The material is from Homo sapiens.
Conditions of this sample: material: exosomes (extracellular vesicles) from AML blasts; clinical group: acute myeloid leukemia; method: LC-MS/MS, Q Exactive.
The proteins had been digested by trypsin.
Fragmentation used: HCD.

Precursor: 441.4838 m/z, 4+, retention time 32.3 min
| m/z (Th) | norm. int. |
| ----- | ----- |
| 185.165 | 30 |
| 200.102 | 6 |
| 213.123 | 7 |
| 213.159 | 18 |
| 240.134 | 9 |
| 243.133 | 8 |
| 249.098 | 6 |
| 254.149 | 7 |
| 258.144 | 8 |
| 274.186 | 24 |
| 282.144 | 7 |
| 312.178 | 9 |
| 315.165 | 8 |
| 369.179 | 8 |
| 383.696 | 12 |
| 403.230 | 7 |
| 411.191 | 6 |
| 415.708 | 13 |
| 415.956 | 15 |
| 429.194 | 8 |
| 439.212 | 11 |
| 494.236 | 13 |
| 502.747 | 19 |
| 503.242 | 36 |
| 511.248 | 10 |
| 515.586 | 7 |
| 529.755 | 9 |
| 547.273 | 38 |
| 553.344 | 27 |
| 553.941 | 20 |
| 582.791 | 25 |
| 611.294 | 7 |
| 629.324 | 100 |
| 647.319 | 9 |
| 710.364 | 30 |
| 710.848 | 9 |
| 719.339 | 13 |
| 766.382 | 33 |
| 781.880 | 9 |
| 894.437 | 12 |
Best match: VILGSEAAQQHPEEVR [very high]
PTMs: none
Monoisotopic mass: 1761.9010 Da
Precursor error: +2.9 ppm
Explained intensity: 64%
Bond coverage: 10 of 15
Protein match: Dipeptidyl peptidase 3 (DPP3, Q9NY33)
Organism: Homo sapiens
Order taken from the database: V1-I2, G4-S5, A8-Q9, P12-E13, V15-R16
Peak annotations:
y2: 274.186
y3: 403.230
y5: 629.324
y5++: 315.165
y6: 766.382
y6++: 383.696
y7: 894.437
y9++: 547.273
y10++: 582.791
y11++: 647.319
y13++: 719.339
b2: 213.159
y7-NH3++: 439.212
y8-H2O++: 502.747
y8-NH3++: 503.242
a2: 185.165
int(AQ): 200.102
int(LGS-H2O): 240.134
int(LGS): 258.144